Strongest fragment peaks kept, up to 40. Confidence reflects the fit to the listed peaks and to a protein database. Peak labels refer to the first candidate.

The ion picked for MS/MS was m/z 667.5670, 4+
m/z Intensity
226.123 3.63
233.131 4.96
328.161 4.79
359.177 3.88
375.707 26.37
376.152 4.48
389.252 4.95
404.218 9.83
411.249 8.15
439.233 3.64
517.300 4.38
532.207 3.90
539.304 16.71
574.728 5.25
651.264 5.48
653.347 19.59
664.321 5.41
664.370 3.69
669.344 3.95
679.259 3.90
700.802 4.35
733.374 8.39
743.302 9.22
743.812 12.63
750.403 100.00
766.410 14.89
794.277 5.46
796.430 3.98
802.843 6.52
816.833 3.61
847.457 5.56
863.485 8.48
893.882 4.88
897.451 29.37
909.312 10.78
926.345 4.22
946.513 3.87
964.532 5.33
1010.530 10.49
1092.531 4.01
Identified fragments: y_3+ = 411.249 | y_4+ = 539.304 | y_5+ = 653.347 | y_6+ = 750.403 | y_6++ = 375.707 | y_7+ = 863.485 | y_8+ = 964.532 | b_3+ = 376.152 | b_6+ = 679.259 | b_7+ = 794.277 | b_8+ = 909.312 | b_13++ = 743.302 | b_14++ = 816.833 | y_6-NH3+ = 733.374 | y_8-H2O+ = 946.513 | b_5-H2O+ = 532.207 | b_10-H2O++ = 574.728 | b_16-H2O++ = 893.882 | a_2+ = 233.131 | a_6+ = 651.264 | internal-PNQV = 439.233
Match: PYDSSEDDKEYVGFATLPNQVHR (secure, 99%)
Chemical formula: C117H171N31O41; Calculated mass: 2666.2249 Da; Precursor mass error: +5.3 ppm; Explained intensity: 65%

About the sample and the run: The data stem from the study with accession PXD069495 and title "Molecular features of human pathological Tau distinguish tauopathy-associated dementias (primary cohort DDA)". The biological source of the sample is Homo sapiens. Experimental condition: material: cerebral cortex; clinical group: chronic traumatic encephalopathy; extract: sarkosyl-insoluble fraction. The protein sample was treated with trypsin for digestion. Mass spectrometer used: timsTOF Pro.